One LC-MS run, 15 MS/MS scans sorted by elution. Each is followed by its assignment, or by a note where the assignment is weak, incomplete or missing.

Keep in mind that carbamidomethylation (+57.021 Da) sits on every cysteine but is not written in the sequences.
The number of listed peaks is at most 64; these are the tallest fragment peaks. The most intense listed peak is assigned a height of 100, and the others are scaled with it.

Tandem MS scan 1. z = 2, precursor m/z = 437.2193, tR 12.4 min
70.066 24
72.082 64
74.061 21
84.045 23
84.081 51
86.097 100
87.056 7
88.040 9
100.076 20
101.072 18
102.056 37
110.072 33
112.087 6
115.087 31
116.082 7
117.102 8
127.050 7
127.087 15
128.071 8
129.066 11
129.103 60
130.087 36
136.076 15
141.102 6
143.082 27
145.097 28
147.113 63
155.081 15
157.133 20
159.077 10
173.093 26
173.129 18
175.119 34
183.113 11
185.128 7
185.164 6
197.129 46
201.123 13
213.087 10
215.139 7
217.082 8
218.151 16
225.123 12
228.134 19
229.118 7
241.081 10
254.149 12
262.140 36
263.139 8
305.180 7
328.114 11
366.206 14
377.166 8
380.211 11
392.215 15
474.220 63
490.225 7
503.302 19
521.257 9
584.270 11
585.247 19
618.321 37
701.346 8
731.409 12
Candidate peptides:
#1 ATVQPDDK (prob. 90%)
Fragment annotation:
  72.082 imm(V)
  147.113 y1
  474.220 y4
  129.103 y1-H2O
  84.081 imm(K-NH3)
  262.140 y2
  130.087 y1-NH3
  145.097 a2
  173.093 b2
  70.066 imm(P)
  84.045 imm(Q-NH3)
  74.061 imm(T)
  585.247 y5-NH3
  101.072 imm(Q)
  155.081 b2-H2O
  254.149 b3-H2O
  584.270 y5-H2O
  328.114 internal PDD
  88.040 imm(D)
  377.166 y3
  701.346 y6

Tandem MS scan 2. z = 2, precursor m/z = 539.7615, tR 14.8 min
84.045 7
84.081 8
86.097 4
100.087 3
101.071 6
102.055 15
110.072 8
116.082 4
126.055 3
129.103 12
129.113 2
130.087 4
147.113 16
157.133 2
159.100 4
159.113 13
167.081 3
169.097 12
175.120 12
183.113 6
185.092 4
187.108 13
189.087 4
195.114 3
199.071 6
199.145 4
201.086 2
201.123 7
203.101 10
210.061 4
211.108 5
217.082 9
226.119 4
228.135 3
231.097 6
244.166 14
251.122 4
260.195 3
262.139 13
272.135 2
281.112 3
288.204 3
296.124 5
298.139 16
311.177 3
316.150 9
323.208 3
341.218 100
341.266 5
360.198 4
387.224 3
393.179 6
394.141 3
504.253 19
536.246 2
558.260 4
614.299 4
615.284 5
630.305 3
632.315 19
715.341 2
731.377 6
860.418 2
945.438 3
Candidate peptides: none found

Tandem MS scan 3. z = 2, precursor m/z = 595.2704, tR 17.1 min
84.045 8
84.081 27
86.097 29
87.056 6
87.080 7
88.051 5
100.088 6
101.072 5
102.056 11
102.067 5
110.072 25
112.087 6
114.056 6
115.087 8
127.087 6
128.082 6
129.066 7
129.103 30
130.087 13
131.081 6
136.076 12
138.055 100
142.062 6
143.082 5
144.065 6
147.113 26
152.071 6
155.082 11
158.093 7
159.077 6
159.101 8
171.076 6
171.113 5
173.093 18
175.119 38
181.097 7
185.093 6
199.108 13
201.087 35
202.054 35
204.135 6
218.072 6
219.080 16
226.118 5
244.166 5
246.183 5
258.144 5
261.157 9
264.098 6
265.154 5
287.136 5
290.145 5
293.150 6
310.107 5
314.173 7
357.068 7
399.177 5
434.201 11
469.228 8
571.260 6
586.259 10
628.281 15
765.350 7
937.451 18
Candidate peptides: not identified

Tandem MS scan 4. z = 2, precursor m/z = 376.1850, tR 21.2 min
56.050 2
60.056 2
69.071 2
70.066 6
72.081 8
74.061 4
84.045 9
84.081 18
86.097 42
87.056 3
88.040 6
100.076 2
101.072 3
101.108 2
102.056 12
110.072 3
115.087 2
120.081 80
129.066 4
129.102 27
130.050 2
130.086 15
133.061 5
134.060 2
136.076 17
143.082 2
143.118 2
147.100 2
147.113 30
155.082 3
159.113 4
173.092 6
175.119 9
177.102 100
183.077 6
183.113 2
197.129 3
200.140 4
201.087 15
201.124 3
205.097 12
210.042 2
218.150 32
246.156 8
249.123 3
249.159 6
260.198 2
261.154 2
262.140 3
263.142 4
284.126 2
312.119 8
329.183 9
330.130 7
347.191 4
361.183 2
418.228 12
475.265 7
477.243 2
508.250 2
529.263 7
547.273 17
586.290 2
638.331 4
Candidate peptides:
#1 GFEAEAK (prob. 90%)
Fragment annotation:
  177.102 a2
  120.081 imm(F)
  218.150 y2
  147.113 y1
  129.102 y1-H2O
  84.081 imm(K-NH3)
  547.273 y5
  201.087 internal EA
  130.086 y1-NH3
  102.056 imm(E)
  205.097 b2
  418.228 y4
  329.183 y3-H2O
  84.045 imm(E-H2O)
  312.119 internal EAE-H2O
  330.130 internal EAE
  529.263 y5-H2O
  173.092 internal EA-CO
  183.077 internal EA-H2O
  347.191 y3
  200.140 y2-H2O
  201.124 y2-NH3
  101.108 imm(K)

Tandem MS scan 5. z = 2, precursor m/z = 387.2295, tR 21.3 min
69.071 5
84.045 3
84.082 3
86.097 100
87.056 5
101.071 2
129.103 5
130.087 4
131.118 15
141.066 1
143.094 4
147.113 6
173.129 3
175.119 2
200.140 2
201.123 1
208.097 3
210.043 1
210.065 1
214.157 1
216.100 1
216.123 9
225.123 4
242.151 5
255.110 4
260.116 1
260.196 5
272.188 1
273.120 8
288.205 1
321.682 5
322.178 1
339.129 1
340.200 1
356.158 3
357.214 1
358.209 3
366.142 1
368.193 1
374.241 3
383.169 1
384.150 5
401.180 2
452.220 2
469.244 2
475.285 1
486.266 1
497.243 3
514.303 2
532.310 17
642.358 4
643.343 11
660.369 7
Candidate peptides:
#1 IQGTNIK (prob. 98%)
Fragment annotation:
  86.097 imm(L/I)
  532.310 y5
  643.343 y6-NH3
  273.120 internal GTN
  660.369 y6
  147.113 y1
  242.151 b2
  87.056 imm(N)
  321.682 y6-H2O^2
  129.103 y1-H2O
  260.196 y2
  642.358 y6-H2O
  130.087 y1-NH3
  225.123 b2-NH3
  255.110 internal GTN-H2O
  374.241 y3
  84.082 imm(K-NH3)
  497.243 b5-NH3
  84.045 imm(Q-NH3)
  514.303 y5-H2O
  101.071 imm(Q)
  401.180 internal QGTN
  475.285 y4
  322.178 y6-NH3^2
  357.214 y3-NH3
  214.157 a2
  216.100 internal TN

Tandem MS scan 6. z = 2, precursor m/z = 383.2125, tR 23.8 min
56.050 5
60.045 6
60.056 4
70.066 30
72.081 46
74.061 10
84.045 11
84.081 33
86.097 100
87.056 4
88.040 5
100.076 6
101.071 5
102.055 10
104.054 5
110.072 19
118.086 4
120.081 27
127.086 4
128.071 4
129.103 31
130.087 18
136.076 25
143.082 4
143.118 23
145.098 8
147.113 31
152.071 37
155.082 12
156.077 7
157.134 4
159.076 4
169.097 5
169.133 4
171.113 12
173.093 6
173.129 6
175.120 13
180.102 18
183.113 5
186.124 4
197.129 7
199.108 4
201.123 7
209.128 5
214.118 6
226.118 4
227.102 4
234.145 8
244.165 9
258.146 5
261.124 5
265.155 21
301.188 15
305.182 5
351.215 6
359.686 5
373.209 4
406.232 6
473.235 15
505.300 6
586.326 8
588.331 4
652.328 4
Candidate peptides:
#1 LM[+15.9949]VTASK (prob. 90%)
Fragment annotation:
  86.097 imm(L/I)
  72.081 imm(V)
  84.081 imm(K-NH3)
  129.103 y1-H2O
  147.113 y1
  130.087 y1-NH3
  74.061 imm(T)
  234.145 y2
  197.129 b2-CH4SO
  60.045 imm(S)
  505.300 y5
  351.215 precursor-CH4SO^2
  406.232 y4
  261.124 b2
  104.054 imm(M)
  305.182 y3
  652.328 y6

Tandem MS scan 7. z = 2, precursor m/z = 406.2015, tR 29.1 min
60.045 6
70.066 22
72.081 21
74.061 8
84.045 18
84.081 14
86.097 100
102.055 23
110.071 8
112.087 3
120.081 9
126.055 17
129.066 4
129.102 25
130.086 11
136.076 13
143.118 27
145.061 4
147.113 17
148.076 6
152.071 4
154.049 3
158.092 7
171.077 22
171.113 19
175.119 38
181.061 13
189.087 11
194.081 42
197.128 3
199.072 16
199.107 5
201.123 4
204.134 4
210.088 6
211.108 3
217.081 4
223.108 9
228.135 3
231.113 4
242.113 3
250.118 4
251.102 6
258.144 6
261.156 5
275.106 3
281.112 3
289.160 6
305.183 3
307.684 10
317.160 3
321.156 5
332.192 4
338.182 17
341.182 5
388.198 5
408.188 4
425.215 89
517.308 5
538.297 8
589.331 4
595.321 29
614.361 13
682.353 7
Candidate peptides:
#1 ESGLSYR (prob. 95%)
Fragment annotation:
  86.097 imm(L/I)
  425.215 y3
  175.119 y1
  595.321 y5
  143.118 internal GL-CO
  102.055 a1
  171.113 internal GL
  84.045 imm(E-H2O)
  338.182 y2
  199.072 b2-H2O
  136.076 imm(Y)
  189.087 a2
  223.108 internal SY-CO
  538.297 y4
  682.353 y6
  158.092 y1-NH3
  258.144 internal SGL
  251.102 internal SY
  289.160 y5-H2O^2
  60.045 imm(S)
  321.156 y2-NH3
  408.188 y3-NH3
  201.123 internal LS
  217.081 b2
  145.061 internal SG
  112.087 imm(R-NH3)

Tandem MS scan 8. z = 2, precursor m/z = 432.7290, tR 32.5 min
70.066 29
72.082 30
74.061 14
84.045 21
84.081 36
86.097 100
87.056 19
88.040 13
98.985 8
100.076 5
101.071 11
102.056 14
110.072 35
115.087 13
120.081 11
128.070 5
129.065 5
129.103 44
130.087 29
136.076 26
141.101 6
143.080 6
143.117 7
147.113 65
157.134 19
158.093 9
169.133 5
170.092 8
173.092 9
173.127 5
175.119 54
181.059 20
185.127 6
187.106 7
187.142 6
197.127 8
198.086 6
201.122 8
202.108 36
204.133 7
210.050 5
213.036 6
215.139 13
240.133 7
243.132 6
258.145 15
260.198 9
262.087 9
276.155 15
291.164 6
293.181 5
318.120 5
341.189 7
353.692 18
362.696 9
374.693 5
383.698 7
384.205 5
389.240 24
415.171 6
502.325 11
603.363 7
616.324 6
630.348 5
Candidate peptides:
#1 NM[+15.9949]TILEK (prob. 80%)
Fragment annotation:
  86.097 imm(L/I)
  147.113 y1
  129.103 y1-H2O
  84.081 imm(K-NH3)
  130.087 y1-NH3
  389.240 y3
  84.045 imm(E-H2O)
  87.056 a1
  258.145 y2-H2O
  276.155 y2
  102.056 imm(E)
  74.061 imm(T)
  502.325 y4
  262.087 b2
  198.086 b2-CH4SO
  293.181 y5-H2O^2

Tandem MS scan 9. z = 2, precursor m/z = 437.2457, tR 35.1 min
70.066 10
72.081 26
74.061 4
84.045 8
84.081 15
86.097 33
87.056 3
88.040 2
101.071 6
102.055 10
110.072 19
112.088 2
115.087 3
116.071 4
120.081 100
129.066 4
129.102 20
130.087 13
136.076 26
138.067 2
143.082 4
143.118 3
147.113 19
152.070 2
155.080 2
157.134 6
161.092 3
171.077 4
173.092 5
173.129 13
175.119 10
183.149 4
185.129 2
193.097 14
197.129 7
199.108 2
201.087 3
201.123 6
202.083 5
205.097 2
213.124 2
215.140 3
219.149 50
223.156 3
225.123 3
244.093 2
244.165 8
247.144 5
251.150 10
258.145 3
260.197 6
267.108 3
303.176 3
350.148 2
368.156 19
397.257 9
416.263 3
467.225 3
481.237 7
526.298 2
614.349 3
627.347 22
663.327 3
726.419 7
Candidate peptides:
#1 FVTEHLK (prob. 95%)
Fragment annotation:
  120.081 imm(F)
  219.149 a2
  86.097 imm(L/I)
  72.081 imm(V)
  627.347 y5
  129.102 y1-H2O
  368.156 internal TEH
  110.072 imm(H)
  147.113 y1
  84.081 imm(K-NH3)
  173.129 internal VT-CO
  130.087 y1-NH3
  102.055 imm(E)
  251.150 internal HL
  397.257 y3
  84.045 imm(E-H2O)
  726.419 y6
  201.123 internal VT
  260.197 y2
  247.144 b2
  74.061 imm(T)
  267.108 internal EH
  467.225 internal VTEH
  223.156 internal HL-CO
  350.148 internal TEH-H2O
  526.298 y4

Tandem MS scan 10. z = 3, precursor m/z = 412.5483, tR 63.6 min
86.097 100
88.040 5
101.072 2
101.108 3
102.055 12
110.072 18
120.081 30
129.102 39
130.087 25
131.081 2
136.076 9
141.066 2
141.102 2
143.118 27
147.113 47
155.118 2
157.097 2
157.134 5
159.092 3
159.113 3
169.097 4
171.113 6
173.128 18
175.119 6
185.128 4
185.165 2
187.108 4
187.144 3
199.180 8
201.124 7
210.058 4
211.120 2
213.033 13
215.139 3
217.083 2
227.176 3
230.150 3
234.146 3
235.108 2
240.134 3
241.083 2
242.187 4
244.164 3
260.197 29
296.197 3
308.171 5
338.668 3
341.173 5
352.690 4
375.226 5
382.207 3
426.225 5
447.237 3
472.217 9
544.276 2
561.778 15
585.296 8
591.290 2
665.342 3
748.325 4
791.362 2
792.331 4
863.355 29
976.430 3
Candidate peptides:
#1 IAREDFEDLK (prob. 95%)
Fragment annotation:
  86.097 imm(L/I)
  147.113 y1
  129.102 y1-H2O
  120.081 imm(F)
  260.197 y2
  130.087 y1-NH3
  561.778 y9^2
  102.055 imm(E)
  472.217 internal ARED
  585.296 b5
  157.134 a2
  375.226 y3
  88.040 imm(D)
  242.187 y2-H2O
  185.128 b2
  976.430 b8
  101.108 imm(K)

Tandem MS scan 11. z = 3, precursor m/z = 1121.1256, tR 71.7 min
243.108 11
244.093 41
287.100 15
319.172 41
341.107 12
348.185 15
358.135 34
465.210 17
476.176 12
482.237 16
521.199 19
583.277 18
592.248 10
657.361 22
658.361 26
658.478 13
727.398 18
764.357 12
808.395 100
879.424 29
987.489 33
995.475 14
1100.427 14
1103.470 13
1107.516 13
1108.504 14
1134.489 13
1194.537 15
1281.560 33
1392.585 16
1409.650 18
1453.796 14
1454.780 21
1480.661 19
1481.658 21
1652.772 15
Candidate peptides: unidentified

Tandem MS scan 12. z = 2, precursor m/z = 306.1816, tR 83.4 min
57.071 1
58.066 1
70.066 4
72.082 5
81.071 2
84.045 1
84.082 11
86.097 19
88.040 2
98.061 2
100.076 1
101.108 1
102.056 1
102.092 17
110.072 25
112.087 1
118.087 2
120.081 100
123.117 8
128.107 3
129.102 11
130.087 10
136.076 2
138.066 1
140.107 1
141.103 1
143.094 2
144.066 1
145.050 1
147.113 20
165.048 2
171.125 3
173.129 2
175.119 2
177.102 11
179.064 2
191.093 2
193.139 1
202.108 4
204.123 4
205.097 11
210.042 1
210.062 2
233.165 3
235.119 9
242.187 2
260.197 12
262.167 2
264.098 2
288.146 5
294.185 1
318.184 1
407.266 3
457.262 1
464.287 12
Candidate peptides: unassigned

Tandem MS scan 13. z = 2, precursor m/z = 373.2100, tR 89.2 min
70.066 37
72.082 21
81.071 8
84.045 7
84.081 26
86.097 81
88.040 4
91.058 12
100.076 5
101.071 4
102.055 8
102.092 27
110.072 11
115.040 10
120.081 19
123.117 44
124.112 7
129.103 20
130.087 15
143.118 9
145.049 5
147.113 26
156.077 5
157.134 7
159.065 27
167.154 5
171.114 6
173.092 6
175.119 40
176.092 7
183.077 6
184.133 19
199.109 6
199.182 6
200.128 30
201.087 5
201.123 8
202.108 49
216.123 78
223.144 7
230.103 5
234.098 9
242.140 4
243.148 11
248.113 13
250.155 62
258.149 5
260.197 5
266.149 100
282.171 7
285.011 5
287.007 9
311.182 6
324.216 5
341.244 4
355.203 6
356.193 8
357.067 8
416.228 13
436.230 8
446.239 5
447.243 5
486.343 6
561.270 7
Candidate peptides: unassigned

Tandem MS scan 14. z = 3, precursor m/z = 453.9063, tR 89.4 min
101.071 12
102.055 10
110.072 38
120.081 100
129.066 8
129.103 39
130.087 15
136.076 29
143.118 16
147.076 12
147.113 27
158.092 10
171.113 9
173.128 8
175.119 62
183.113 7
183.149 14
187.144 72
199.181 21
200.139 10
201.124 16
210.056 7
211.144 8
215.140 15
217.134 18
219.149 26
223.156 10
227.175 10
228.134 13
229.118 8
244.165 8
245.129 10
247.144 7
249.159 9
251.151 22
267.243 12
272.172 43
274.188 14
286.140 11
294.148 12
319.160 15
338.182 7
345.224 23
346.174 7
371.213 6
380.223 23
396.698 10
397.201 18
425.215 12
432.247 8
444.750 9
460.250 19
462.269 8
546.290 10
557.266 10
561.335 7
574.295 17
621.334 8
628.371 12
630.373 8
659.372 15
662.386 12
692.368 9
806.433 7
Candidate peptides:
#1 SSLHLTFNDAVR (prob. 95%)
Fragment annotation:
  120.081 imm(F)
  175.119 y1
  110.072 imm(H)
  345.224 y3
  460.250 y4
  574.295 y5
  274.188 y2
  425.215 b4
  147.076 a2
  286.140 internal DAV
  158.092 y1-NH3
  557.266 y5-NH3
  621.334 b6-H2O
  338.182 internal SLH

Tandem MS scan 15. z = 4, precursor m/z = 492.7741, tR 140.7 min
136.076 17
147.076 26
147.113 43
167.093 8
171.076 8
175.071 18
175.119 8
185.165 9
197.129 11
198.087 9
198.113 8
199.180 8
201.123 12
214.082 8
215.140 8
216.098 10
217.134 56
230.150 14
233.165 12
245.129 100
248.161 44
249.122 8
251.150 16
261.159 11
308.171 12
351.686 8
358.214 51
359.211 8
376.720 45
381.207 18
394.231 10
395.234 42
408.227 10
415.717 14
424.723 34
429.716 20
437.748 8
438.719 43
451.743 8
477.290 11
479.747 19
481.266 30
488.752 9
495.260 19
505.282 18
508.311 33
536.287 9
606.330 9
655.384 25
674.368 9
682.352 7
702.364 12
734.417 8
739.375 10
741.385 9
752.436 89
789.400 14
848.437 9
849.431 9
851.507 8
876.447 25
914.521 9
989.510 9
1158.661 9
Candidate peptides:
#1 GASSGSLHLGHLVPFIFTK (prob. 99%)
Fragment annotation:
  752.436 y6
  358.214 internal PFI
  376.720 y6^2
  248.161 y2
  147.113 y1
  395.234 y3
  508.311 y4
  655.384 y5
  505.282 internal PFIF
  230.150 y2-H2O
  308.171 internal HLG
  408.227 internal FIF
  216.098 b3
  849.431 b10-H2O
  198.087 b3-H2O
  606.330 internal PFIFT
  1158.661 y10
  851.507 y7
  734.417 y6-H2O

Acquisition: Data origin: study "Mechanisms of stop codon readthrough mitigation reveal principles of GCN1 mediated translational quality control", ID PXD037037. The study's record names Caenorhabditis elegans and Homo sapiens. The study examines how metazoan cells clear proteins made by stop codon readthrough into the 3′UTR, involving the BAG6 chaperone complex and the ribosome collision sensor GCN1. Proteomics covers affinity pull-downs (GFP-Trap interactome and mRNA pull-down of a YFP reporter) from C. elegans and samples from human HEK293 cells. Proteins were cut into peptides with trypsin. Instrument: Q Exactive HF, HCD.